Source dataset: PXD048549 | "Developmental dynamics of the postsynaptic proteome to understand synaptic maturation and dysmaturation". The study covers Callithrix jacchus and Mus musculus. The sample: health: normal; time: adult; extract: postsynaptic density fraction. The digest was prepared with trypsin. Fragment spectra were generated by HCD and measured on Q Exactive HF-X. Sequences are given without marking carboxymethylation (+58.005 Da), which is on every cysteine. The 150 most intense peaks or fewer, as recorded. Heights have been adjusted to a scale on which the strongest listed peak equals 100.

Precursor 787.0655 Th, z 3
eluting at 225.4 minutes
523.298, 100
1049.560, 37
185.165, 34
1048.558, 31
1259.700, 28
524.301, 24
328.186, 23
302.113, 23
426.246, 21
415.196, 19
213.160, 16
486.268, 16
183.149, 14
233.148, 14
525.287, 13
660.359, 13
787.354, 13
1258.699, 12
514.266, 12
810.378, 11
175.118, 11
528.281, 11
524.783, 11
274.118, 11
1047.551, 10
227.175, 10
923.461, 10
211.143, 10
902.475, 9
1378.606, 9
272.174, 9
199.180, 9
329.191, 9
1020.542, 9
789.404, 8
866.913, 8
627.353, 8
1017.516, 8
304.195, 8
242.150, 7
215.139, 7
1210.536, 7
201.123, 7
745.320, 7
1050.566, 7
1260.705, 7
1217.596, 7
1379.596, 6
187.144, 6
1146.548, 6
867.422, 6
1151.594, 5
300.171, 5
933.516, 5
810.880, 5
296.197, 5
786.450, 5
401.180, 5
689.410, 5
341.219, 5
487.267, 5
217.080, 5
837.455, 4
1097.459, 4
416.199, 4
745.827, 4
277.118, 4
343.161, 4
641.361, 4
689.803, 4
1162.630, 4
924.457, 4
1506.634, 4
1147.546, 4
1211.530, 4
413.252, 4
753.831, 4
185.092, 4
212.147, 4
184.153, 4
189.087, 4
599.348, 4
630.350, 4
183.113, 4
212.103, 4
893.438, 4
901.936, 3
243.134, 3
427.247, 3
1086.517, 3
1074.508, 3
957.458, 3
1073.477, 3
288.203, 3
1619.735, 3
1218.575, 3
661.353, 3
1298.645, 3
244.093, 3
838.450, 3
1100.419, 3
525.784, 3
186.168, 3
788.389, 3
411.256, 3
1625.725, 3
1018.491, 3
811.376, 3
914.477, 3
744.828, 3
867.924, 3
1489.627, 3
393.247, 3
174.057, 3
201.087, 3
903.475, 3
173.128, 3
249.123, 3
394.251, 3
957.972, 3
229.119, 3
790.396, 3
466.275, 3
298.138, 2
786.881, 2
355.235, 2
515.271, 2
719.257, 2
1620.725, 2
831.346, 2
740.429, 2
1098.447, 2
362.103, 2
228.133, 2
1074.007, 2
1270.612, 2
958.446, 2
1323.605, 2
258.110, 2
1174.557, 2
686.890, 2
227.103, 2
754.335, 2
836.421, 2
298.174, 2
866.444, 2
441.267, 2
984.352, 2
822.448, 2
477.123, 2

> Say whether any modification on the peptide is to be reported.
No, nothing to report.

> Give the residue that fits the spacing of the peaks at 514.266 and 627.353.
Between the peaks lies a gap of 113.087, matching leucine or isoleucine (L/I), for which the residue mass is 113.084.

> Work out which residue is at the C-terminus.
It is arginine (R).

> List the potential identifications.
LVDWIILQCAEDIEHPPPGR
Confidence in the match: 0.99
Alternatives: none

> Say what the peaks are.
y1: 175.118
a2: 185.165
a2+i: 186.168
b2: 213.160
b3: 328.186
b3+i: 329.191
internal ILQ: 355.235
internal CAE: 362.103
internal VDW: 401.180
internal WII: 413.252
internal DWI: 415.196
internal DWI+i: 416.199
y4: 426.246
y4+i: 427.247
a4: 486.268
a4+i: 487.267
b4: 514.266
b4+i: 515.271
y5: 523.298
y5+i: 524.301
internal DWII: 528.281
b5: 627.353
y6: 660.359
y12²⁺: 689.803
b6: 740.429
y13-H2O²⁺: 744.828
y13-NH3²⁺: 745.320
y13-NH3²⁺+i: 745.827
y13²⁺: 753.831
y13²⁺+i: 754.335
y7: 789.404
y14²⁺: 810.378
y14²⁺+i: 810.880
y14²⁺+2i: 811.376
y15²⁺: 866.913
y15²⁺+i: 867.422
y15²⁺+2i: 867.924
y8: 902.475
y8+i: 903.475
y16²⁺: 923.461
y9: 1017.516
y18²⁺: 1074.007
y18²⁺+i: 1074.508
y10: 1146.548
y10+i: 1147.546
y11: 1217.596
y12: 1378.606
y13-NH3: 1489.627
y13: 1506.634
y14: 1619.735
y14+i: 1620.725

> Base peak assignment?
m/z 523.298 is y5: the last 5 residues (PPPGR), charge 1+.